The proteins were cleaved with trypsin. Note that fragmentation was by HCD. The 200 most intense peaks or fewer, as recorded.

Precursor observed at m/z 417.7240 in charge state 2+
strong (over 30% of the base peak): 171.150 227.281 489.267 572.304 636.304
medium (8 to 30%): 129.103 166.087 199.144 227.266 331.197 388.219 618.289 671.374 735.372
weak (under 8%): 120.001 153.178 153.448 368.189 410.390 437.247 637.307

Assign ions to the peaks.
y3 +PSK 331.197 | y4 +G 388.219 | y5 +T 489.267 | y6 +M(ox) 636.304 | y7 +V 735.372 | y7(2+) 368.189 | b2 +VV 199.144 | y1-H2O 129.103 | y6-CH4SO 572.304 | y6-H2O 618.289 | y7-CH4SO 671.374 | a2 171.150 | y6 isotope 637.307

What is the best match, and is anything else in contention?
VVM(ox)TGPSK - 99%

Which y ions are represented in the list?
y3, y4, y5, y6 and y7.

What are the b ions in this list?
b2.